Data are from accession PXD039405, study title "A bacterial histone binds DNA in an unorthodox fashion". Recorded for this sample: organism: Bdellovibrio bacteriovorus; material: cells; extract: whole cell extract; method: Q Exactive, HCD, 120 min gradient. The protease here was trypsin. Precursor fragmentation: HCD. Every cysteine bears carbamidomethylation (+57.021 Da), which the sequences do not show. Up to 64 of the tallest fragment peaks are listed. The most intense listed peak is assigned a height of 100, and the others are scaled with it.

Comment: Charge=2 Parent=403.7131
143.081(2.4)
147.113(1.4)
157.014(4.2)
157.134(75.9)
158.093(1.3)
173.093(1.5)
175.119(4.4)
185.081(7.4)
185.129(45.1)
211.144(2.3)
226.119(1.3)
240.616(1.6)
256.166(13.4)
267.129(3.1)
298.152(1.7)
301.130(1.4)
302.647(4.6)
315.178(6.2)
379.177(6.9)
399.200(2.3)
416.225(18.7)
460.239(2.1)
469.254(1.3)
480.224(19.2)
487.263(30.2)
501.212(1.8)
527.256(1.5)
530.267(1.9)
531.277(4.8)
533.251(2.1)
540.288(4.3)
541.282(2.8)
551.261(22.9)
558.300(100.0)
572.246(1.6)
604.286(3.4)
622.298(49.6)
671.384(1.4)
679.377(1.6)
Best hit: ALAATGM(+15.99)R
Estimated confidence: 0.99
Modifications: oxidation on M7; Precursor error: +0.0 ppm; Matched intensity: 90%; Bond coverage: 5 of 7; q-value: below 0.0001; From protein: Small ribosomal subunit protein uS11 (rpsK, Q6MJ34); Taxon: Bdellovibrio bacteriovorus; Residues the ladder does not order: A1-L2, G6-M7
Identified fragments:
143.08  int. AA
157.13  a2
158.09  y1-NH3
173.09  int. AT
175.12  y1
185.13  b2
240.62  y4++
256.17  b3
267.13  y5-H2O++
302.65  y6-H2O++
315.18  y3-CH4SO
379.18  y3
416.23  y4-CH4SO
480.22  y4
487.26  y5-CH4SO
533.25  y5-H2O
551.26  y5
558.30  y6-CH4SO
604.29  y6-H2O
622.30  y6
671.38  y7-CH4SO